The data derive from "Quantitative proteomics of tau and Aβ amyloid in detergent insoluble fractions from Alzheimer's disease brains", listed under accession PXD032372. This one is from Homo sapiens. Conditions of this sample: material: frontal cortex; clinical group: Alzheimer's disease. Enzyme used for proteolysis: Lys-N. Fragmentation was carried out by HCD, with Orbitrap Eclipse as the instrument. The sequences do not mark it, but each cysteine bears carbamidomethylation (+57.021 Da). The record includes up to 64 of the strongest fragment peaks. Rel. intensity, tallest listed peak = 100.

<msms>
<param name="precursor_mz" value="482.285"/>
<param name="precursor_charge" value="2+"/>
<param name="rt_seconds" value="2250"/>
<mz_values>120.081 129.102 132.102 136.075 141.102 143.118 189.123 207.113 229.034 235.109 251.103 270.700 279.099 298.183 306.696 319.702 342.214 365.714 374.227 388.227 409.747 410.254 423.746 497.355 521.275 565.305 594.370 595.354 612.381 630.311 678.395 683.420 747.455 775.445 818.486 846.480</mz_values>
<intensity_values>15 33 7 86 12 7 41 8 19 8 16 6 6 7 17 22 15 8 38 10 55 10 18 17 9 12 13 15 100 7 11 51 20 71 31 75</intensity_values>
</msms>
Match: KRVIDYAV
Conf.: 95%
Modified residues: none | Elemental formula: C44H74N12O12 | Monoisotopic mass: 962.5549 Da | Explained intensity: 62% | Bond coverage: 4 of 7 | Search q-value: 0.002 | Taxon: Homo sapiens | Measured neutral mass: 962.555 Da
Matched peaks: 612.381: b5, 136.075: Imm-Y, 846.480: b7, 775.445: b6, 189.123: y2, 818.486: a7, 747.455: a6, 423.746: b7++, 306.696: b5++, 497.355: b4, 251.103: DY-CO internal, 595.354: b5-NH3, 594.370: b5-H2O, 388.227: b6++, 207.113: YA-CO internal, 235.109: YA internal, 298.183: b5-NH3++, 279.099: DY internal